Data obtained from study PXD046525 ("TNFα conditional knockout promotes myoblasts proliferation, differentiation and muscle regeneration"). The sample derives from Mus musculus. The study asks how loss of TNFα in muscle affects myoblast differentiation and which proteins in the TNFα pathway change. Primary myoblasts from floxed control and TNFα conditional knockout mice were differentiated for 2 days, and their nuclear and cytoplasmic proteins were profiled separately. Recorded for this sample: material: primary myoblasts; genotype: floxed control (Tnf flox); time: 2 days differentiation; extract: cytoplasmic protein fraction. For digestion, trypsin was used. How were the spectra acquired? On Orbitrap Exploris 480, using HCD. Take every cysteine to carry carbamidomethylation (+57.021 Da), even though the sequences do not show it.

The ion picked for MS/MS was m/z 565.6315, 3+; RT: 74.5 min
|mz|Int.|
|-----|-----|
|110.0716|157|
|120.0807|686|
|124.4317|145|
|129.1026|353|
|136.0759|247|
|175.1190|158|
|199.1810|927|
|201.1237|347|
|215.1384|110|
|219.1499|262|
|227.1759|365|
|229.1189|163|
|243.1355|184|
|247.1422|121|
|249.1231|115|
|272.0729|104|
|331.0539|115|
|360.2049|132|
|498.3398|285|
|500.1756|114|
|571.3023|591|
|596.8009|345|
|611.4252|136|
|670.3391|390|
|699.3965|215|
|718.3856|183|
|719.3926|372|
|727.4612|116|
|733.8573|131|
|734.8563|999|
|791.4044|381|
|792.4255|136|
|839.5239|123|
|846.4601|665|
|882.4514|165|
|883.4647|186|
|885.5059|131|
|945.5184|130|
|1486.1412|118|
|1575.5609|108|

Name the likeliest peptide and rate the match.
LLEFCSVFKPAMPR
Confidence: 0.99

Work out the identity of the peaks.
mz,ion
120.0807,imm F
175.1190,y1
199.1810,a2
215.1384,int(LE-CO)
219.1499,int(VF-CO)
227.1759,b2
229.1189,y4-NH3²⁺
243.1355,int(LE)
247.1422,int(VF)
571.3023,y5
596.8009,y10²⁺
670.3391,y11²⁺
699.3965,y6
734.8563,y12²⁺
791.4044,y13²⁺
846.4601,y7

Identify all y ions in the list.
y1, y5, y6, y7, y10, y11, y12 and y13.